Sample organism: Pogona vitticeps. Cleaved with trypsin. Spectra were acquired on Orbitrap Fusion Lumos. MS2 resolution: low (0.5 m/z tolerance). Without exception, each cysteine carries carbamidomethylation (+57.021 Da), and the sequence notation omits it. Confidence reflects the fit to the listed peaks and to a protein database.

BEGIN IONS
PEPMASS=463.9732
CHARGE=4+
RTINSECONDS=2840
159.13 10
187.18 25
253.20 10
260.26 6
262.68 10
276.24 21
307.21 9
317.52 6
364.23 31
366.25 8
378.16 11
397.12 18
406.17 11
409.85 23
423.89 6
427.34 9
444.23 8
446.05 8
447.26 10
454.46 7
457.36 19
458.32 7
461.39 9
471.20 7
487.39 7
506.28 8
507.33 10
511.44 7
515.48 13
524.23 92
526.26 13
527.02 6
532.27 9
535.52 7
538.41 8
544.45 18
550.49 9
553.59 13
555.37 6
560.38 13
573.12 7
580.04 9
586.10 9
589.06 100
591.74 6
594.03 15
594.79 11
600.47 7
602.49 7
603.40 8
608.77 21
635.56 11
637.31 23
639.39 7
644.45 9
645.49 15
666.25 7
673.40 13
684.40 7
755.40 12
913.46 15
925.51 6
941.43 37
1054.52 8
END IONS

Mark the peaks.
524.23 y4, 941.43 b8-H2O, 364.23 y3, 187.18 b3^2+, 637.31 y5, 276.24 b2, 608.77 b10^2+, 262.68 y4^2+, 159.13 imm. W, 307.21 y2, 506.28 y4-H2O, 684.40 b6-H2O

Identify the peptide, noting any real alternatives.
FKPEEAKEAWLCGCK [very high, 99%]

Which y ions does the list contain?
y2, y3, y4 and y5.